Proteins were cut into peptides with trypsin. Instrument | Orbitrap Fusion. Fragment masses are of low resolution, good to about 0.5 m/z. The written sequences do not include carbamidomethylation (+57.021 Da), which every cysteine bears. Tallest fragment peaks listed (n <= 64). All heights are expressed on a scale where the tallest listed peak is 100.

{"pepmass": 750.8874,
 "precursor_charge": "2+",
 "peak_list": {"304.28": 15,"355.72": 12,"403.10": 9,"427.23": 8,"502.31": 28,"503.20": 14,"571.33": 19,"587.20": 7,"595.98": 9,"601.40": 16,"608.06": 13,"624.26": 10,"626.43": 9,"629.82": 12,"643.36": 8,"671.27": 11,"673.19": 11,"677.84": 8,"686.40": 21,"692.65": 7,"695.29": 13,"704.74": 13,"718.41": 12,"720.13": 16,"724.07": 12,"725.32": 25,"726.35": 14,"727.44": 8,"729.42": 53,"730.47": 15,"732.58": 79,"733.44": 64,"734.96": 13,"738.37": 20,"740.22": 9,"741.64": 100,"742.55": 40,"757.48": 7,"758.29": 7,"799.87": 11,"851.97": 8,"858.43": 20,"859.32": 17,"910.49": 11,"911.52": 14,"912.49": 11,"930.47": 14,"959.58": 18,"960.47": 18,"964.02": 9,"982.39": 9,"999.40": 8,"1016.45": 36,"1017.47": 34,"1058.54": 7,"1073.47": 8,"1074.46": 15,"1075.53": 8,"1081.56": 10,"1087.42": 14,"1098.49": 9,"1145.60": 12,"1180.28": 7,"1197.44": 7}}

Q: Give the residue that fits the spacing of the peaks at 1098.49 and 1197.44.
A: The spacing of 98.95 matches valine (V), whose residue mass is 99.07.

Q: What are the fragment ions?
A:
- 304.28: y2
- 403.10: y3
- 502.31: y4
- 601.40: y5
- 729.42: y7
- 858.43: y8
- 959.58: y9
- 1016.45: y10
- 643.36: b7
- 999.40: b11
- 1098.49: b12
- 1197.44: b13
- 982.39: b11-NH3
- 1081.56: b12-NH3
- 741.64: precursor-H2O++
- 730.47: y7 M+1

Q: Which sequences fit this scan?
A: IADNAGTEGAVVVER
Certainty: 0.99

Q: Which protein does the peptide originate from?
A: RuBisCO large subunit-binding protein subunit alpha (KP509_10G077900, A0A8T2U0W5), residues 515 to 529.